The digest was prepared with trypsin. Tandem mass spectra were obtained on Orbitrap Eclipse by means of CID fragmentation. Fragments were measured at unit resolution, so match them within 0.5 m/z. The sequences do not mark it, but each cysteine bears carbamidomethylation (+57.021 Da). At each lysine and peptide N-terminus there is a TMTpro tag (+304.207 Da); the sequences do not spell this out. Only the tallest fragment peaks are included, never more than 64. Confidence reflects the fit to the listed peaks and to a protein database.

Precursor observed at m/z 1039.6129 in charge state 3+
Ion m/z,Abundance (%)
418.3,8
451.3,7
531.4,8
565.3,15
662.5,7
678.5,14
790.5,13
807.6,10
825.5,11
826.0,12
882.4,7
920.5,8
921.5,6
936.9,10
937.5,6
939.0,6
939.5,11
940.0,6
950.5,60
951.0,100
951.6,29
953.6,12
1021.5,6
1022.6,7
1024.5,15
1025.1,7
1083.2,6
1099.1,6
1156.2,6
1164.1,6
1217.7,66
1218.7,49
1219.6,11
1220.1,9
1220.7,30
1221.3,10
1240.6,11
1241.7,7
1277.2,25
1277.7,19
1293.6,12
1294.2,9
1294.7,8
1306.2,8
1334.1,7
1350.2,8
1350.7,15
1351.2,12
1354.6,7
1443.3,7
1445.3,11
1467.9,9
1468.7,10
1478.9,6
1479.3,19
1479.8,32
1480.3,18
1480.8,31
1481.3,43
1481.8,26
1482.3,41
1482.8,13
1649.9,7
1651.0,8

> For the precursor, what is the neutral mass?
With 1.00728 as the proton mass, (m/z − 1.00728) × 3 = 3115.817 Da.

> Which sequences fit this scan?
LIMQYASENIKPVTLELGGK
Match confidence: confident, 99%
Alternatives: none found

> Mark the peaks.
418.3: b1; 451.3: y1; 531.4: b2; 565.3: y3; 662.5: b3; 678.5: y4; 790.5: b4; 807.6: y5; 825.5: y10^2+; 882.4: y11^2+; 920.5: y6; 921.5: y6 M+1; 939.5: y12^2+; 951.0: b11^2+; 953.6: b5; 1021.5: y7; 1024.5: b6; 1099.1: b14^2+; 1164.1: y16^2+; 1217.7: y9; 1218.7: y9 M+1; 1220.1: b16^2+; 1240.6: b8; 1241.7: b8 M+1; 1277.2: b17^2+; 1293.6: y18^2+; 1350.7: y19^2+; 1354.6: b9; 1467.9: b10; 1468.7: b10 M+1

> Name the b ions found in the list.
b1, b2, b3, b4, b5, b6, b8, b9, b10, b11, b14, b16 and b17.

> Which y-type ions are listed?
y1, y3, y4, y5, y6, y7, y9, y10, y11, y12, y16, y18 and y19.

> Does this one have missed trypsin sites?
Zero.